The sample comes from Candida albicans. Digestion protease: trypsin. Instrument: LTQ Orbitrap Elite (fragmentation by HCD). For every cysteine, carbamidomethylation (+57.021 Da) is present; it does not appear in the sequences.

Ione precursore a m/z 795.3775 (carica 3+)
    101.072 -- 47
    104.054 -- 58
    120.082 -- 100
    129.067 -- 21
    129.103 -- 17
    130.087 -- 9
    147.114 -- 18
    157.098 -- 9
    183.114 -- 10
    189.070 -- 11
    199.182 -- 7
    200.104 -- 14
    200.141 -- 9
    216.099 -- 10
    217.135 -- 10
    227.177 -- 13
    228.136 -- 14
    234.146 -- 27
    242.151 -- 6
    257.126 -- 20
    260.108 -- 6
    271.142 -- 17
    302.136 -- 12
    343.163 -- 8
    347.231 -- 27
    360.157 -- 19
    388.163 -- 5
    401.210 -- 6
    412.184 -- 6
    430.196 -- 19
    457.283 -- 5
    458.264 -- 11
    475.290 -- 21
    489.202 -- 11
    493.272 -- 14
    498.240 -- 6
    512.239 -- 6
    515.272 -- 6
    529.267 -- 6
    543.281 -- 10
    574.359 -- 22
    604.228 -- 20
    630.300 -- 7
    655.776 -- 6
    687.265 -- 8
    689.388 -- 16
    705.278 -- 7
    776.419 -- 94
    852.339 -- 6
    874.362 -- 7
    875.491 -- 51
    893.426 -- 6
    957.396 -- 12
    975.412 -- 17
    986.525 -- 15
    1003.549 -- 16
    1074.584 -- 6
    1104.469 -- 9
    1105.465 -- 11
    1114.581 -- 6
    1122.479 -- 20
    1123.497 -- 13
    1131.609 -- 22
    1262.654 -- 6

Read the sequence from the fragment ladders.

For the precursor at m/z 795.3775 in charge state 3+, the neutral mass is 2383.111 Da.

y ions, from the C-terminus, starting at water plus a proton (19.018):
y1 147.114: +128.096 = K
y2 234.146: +87.032 = S
y3 347.231: +113.085 = L/I
y4 475.290: +128.059 = Q
y5 574.359: +99.069 = V
y6 689.388: +115.029 = D
y7 776.419: +87.031 = S
y8 875.491: +99.072 = V
y9 1003.549: +128.058 = Q
y10 1074.584: +71.035 = A
y11 1131.609: +57.025 = G
y12 1262.654: +131.045 = M
MH+ exceeds the last y ion by 1121.46, corresponding to a gap of unknown composition

b series, N-terminal residue first, counted from a proton (1.007):
b(n) 157.098: +156.091 = possibly R, or G + V
b(n) 271.142: +114.044 = N
b(n) 874.362: +603.220 = a gap of unknown composition
b(n) 975.412: +101.050 = T
b(n) 1122.479: +147.067 = F

Result: <156.091>N<603.220>TFMGAQVSDVQLSK, incomplete where a mass is shown. I and L are not distinguished.

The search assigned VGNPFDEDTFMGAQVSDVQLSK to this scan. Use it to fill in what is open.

156.091: VG, 156.090 by calculation
603.220: PFDED, 603.218 by calculation
Its calculated mass is 2383.100 Da, and the precursor gives 2383.111.

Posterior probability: 99%
Annotated peaks: 120.08 is imm F, 776.42 is y7, 104.05 is imm M, 875.49 is y8, 101.07 is imm Q, 234.15 is y2, 347.23 is y3, 574.36 is y5, 1131.61 is y11, 129.07 is internal GA, 475.29 is y4, 604.23 is internal PFDED, 1122.48 is b10, 257.13 is internal GAQ, 360.16 is internal PFD, 430.20 is internal QVSD, 147.11 is y1, 271.14 is b3, 975.41 is b9, 129.10 is a2, 1003.55 is y9, 689.39 is y6, 986.53 is y9-17, 200.10 is internal AQ, 228.14 is internal QV, 493.27 is y9-18^2, 957.40 is b9-18, 302.14 is internal VSD, 1105.47 is b10-18 isotope, 458.26 is y4-17, 189.07 is internal MG, 489.20 is internal PFDE, 1104.47 is b10-18, 200.14 is internal QV-28, 157.10 is b2, 130.09 is y1-17, 343.16 is internal DVQ, 705.28 is internal PFDEDT, 874.36 is b8, 1114.58 is y11-17, 1262.65 is y12, 260.11 is internal MGA, 1074.58 is y10, 242.15 is internal QL, 498.24 is b5-17, 457.28 is y4-18